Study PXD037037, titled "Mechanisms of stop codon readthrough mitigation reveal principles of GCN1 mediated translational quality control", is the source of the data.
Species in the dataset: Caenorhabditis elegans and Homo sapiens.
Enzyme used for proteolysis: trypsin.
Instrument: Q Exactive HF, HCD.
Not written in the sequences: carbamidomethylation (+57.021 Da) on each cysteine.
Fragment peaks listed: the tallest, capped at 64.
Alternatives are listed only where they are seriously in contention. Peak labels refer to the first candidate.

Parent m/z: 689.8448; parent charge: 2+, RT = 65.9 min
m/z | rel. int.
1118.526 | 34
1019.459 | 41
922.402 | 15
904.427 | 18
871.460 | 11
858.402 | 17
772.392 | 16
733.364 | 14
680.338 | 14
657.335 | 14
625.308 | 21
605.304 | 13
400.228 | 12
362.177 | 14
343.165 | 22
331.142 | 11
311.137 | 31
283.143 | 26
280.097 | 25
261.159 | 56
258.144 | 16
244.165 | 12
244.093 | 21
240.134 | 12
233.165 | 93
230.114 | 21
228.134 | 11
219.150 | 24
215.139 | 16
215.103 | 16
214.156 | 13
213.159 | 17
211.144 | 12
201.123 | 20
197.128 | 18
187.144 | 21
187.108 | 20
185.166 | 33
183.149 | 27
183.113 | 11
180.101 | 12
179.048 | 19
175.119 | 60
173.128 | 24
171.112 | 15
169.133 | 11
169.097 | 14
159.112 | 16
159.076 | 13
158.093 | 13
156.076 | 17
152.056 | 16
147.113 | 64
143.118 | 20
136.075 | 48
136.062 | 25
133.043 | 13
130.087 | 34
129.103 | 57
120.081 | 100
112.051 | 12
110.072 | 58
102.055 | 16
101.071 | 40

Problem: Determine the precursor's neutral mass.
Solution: 1377.675 Da, which is the difference m/z − 1.00728 multiplied by 2.

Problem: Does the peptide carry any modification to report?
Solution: None to report.

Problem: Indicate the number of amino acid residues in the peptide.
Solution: Residues: 12.

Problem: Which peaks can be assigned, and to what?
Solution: 147.113 (y1), 605.304 (y5), 733.364 (y6), 904.427 (y8), 1019.459 (y9), 1118.526 (y10), 261.159 (b2), 129.103 (y1-H2O), 130.087 (y1-NH3), 233.165 (a2), 101.071 (immonium Q), 120.081 (immonium F), 133.043 (immonium C(cam))

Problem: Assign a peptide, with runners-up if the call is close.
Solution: IFVDGNQCGQIK (0.99)

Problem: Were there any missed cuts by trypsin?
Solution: No missed cleavages.

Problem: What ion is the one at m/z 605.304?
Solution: Assignment for m/z 605.304: y5, i.e. the last 5 residues (CGQIK), charge 1+.

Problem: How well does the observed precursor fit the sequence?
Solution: Error in ppm: +2.9 (calculated m/z 689.8428).

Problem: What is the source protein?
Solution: Dynein axonemal light chain 1 (ccep-97, O16366, Caenorhabditis elegans), residues 577 to 588.